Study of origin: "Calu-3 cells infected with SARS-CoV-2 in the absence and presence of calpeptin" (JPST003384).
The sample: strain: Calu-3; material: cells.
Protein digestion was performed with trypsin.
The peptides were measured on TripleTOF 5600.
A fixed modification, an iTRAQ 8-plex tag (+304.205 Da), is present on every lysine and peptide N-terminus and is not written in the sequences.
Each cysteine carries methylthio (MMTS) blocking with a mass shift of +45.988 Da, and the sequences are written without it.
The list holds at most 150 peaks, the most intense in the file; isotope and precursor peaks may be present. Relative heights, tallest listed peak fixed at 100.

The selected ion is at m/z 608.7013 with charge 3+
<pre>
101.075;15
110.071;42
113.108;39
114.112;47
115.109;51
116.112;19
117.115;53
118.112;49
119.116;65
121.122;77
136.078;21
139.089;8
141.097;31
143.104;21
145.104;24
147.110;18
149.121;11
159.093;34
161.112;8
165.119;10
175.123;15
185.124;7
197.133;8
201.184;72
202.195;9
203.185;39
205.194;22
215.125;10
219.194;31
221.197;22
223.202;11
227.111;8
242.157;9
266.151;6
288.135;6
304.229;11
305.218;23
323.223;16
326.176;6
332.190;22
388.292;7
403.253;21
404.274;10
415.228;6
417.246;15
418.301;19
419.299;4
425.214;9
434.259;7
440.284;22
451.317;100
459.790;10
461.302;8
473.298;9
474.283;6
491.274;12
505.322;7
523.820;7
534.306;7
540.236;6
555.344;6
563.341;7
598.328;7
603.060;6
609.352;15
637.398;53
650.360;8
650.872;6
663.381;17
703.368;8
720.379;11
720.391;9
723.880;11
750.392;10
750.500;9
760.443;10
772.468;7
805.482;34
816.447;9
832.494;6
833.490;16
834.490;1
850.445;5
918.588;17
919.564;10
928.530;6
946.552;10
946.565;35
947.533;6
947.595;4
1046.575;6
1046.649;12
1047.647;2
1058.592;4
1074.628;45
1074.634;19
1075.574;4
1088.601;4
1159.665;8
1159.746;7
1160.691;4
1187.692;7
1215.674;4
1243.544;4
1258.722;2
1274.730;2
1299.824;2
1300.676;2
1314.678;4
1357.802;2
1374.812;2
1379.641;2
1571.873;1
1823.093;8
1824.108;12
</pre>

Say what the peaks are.
y1 +K (451.317); y2 +W (637.398); b3 +RSD (663.381); b3++ (332.190); b4 +G (720.391); b5 +L (833.490); b5++ (417.246); b6 +L (946.565); b7 +Q (1074.628); b8 +L (1187.692); y8-H2O (1258.722); b4-NH3 (703.368); b5-NH3 (816.447); a5 (805.482); precursor (1824.108); immonium W (159.093); reporter ion (113.108); reporter ion (114.112); reporter ion (115.109); reporter ion (116.112); reporter ion (117.115); reporter ion (118.112); reporter ion (119.116); reporter ion (121.122); b5 M+1 (834.490)

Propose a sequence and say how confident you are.
RSDGLLQLWK - 0.99

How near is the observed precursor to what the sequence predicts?
The computed m/z is 608.7032; the error is therefore -3.2 ppm.

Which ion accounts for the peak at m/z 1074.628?
Ion: b7. m/z: 1074.628. Corresponds to the first 7 residues (RSDGLLQ), charge 1+.

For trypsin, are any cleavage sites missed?
The peptide has 1, after R1.